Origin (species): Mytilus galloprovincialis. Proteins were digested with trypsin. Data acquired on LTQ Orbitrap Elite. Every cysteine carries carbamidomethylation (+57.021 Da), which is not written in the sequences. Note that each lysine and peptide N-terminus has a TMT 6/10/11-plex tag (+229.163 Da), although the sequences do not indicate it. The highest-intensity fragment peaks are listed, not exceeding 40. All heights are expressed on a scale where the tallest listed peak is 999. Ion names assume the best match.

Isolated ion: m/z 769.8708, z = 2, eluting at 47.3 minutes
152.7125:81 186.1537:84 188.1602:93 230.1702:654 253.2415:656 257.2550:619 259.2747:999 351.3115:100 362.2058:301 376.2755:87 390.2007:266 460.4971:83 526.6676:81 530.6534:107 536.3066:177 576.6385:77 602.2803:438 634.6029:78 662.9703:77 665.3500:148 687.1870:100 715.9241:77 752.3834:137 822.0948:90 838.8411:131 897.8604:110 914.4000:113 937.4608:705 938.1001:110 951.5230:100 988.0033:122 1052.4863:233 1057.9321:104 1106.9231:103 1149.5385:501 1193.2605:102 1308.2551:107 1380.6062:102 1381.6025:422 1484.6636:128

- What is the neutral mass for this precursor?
  M = (m/z − 1.00728) × 2 = 1537.727 Da.

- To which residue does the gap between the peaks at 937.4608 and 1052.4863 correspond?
  Observed difference: 115.0255. Matching residue: aspartate (D). Residue mass: 115.0269.

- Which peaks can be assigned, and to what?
  376.28 y1, 536.31 y2, 665.35 y3, 752.38 y4, 937.46 y6, 1052.49 y7, 1149.54 y8, 390.20 b1, 602.28 b3, 362.21 a1, 230.17 whole tag

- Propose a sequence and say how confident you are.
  {"CPDGQSECK": "very high, 99%"}

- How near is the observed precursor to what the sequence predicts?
  0.0 ppm, based on a calculated m/z of 769.8708.